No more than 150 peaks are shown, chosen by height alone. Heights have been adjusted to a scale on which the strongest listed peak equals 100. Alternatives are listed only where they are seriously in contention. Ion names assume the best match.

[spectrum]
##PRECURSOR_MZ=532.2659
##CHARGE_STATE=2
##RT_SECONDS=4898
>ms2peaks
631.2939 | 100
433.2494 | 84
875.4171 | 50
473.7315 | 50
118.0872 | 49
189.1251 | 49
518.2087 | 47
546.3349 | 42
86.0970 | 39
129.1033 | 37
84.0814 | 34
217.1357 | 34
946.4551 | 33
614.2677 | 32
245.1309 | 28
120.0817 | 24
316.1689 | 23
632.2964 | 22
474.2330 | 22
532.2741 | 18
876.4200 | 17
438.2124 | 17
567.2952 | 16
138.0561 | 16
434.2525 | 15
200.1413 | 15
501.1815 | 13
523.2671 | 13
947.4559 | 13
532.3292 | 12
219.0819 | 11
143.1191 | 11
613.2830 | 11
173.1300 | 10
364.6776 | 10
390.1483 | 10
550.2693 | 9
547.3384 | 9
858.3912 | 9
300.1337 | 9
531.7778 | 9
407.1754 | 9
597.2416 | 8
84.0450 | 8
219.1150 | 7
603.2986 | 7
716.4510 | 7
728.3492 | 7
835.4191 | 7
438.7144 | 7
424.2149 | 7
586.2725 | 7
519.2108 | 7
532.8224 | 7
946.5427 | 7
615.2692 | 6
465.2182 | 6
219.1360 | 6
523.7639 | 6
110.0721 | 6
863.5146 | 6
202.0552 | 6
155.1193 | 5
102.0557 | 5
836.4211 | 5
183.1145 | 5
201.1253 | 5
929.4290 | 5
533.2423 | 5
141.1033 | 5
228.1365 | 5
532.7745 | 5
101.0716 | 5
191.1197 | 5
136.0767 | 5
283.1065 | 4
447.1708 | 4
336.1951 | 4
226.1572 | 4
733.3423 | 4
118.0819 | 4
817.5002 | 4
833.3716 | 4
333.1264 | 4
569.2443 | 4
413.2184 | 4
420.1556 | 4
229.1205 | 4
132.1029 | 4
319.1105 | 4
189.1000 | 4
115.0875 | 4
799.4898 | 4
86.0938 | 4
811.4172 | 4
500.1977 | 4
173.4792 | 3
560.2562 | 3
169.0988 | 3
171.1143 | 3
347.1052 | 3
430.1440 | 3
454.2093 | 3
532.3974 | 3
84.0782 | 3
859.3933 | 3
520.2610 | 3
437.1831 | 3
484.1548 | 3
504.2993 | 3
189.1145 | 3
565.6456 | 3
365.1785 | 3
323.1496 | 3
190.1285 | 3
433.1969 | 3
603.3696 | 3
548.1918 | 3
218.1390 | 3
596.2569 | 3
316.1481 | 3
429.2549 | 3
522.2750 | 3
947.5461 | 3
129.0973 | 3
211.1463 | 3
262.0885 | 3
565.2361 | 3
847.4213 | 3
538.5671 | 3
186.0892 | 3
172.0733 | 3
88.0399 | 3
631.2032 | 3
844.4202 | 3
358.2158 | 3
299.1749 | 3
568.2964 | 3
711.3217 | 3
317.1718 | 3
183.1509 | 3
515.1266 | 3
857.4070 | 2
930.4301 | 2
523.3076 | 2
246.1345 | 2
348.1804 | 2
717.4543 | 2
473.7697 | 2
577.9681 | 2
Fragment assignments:
118.0872: y1
189.1251: y2
336.1951: y3
433.2494: y4
546.3349: y5
219.0819: b2
333.1264: b3
390.1483: b4
518.2087: b5
631.2939: b6
728.3492: b7
875.4171: b8
946.4551: b9
171.1143: y2-H2O
454.2093: b5-CH4SO
500.1977: b5-H2O
501.1815: b5-NH3
567.2952: b6-CH4SO
613.2830: b6-H2O
614.2677: b6-NH3
711.3217: b7-NH3
811.4172: b8-CH4SO
857.4070: b8-H2O
858.3912: b8-NH3
929.4290: b9-NH3
603.2986: a6
847.4213: a8
523.2671: p-H2O²⁺
532.2741: p²⁺
172.0733: internal NG
183.1509: internal LP-CO
186.0892: internal GQ
191.1197: internal FA-CO
211.1463: internal LP
217.1357: internal PF-CO
219.1150: internal FA
245.1309: internal PF
262.0885: internal M[+15.9949]N
299.1749: internal GQL
300.1337: internal NGQ
316.1689: internal PFA
319.1105: internal M[+15.9949]NG
358.2158: internal LPF
413.2184: internal NGQL
429.2549: internal LPFA
447.1708: internal M[+15.9949]NGQ
84.0450: imm. Q-NH3
86.0970: imm. L/I
101.0716: imm. Q
120.0817: imm. F
190.1285: y2+i
218.1390: internal PF-CO+i
246.1345: internal PF+i
317.1718: internal PFA+i
434.2525: y4+i
519.2108: b5+i
523.7639: p-H2O²⁺+i
532.7745: p²⁺+i
547.3384: y5+i
568.2964: b6-CH4SO+i
615.2692: b6-NH3+i
632.2964: b6+i
859.3933: b8-NH3+i
876.4200: b8+i
930.4301: b9-NH3+i
947.4559: b9+i
Putative peptide: AM[+15.9949]NGQLPFAV 0.99
PTMs: oxidation on M2
Molecular formula: C47H74N12O14S
Monoisotopic mass: 1062.5168 Da
Error: +0.4 ppm
Backbone bonds with an ion: 8 of 9
Species: Homo sapiens
Residues the ladder does not order: A1-M2

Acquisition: The analysed material came from Homo sapiens. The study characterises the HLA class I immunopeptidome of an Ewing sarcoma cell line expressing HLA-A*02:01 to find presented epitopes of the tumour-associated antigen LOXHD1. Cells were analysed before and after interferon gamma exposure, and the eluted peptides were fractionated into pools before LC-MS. Conditions of this sample: run type: fraction series; strain: SK-N-MC expressing HLA-A*02:01; material: cells; health: Ewing sarcoma; treatment: interferon gamma; dose: 100 IU/mL; time: 24 h; extract: HLA class I peptides (bb7.2 immunoprecipitation); fraction: 6. The peptides were not produced by a protease digestion step. The spectra come from Orbitrap Fusion, and fragmentation was by HCD.